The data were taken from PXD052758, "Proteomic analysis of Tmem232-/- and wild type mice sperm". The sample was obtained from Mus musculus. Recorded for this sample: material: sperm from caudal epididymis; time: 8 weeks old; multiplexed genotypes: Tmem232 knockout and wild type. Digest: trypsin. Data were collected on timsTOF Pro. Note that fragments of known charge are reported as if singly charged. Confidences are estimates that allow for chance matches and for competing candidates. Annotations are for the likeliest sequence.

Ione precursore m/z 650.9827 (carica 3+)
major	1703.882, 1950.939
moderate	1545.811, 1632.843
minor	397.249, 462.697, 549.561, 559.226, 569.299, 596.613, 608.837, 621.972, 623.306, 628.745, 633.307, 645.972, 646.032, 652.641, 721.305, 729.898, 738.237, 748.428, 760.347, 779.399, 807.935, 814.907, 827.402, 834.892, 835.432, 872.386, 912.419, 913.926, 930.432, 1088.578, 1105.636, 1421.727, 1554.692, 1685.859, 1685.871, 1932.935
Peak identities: 397.249: y3 | 1105.636: y9 | 729.898: y12++ | 1545.811: y13 | 1632.843: y14 | 1703.882: y15 | 621.972: y16+++ | 721.305: b13++ | 1554.692: b14 | 608.837: y10-H2O++ | 807.935: y14-H2O++ | 1685.871: y15-H2O | 1950.939: precursor
Candidate: SC(+57.02)ASSSHENRPLDLLHK (probable, 90%)
Modified residues: carbamidomethylation on C2; Elemental formula: C80H131N27O28S; Monoisotopic mass: 1949.9378 Da; Species: Mus musculus; Measured neutral mass: 1949.926 Da